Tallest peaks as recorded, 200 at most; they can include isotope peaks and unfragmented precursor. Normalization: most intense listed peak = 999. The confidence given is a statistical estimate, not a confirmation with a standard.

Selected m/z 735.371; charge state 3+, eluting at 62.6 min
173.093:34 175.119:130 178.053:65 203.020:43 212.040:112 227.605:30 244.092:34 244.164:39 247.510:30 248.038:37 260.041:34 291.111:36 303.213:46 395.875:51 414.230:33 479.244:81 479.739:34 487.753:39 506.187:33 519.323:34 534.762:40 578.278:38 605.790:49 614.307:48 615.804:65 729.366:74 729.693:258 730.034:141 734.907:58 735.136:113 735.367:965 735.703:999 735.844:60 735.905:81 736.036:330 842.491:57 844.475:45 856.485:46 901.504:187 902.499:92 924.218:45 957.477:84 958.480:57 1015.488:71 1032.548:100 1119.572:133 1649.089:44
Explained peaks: 175.12 [y1 +R], 303.21 [y2 +K], 844.48 [y6], 901.50 [y7 +G], 1032.55 [y8 +M], 1119.57 [y9 +S], 957.48 [b8], 479.24 [b8²⁺], 1015.49 [b17²⁺], 414.23 [y6-NH3²⁺], 615.80 [y10-NH3²⁺], 534.76 [b9-NH3²⁺], 578.28 [b10-NH3²⁺], 729.37 [precursor-H2O³⁺], 729.69 [precursor-NH3³⁺], 735.37 [precursor³⁺], 244.09 [internal NE], 730.03 [precursor-NH3³⁺ isotope], 735.70 [precursor³⁺ isotope], 736.04 [precursor³⁺ 2nd isotope], 958.48 [b8 isotope]
Sequence: LRNKSNEDQSMGNWQIKR, 90%
Formula: C91H150N32O30S; Bonds covered: 7 of 17; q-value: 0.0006; Protein: Prelamin-A/C (LMNA, P02545); Protein positions: 454-471; Taxon: Homo sapiens; Measured neutral mass: 2203.091 Da

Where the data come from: The study covers Homo sapiens and Mus musculus. The peptides come from proteins digested with trypsin. Instrument used: Q Exactive.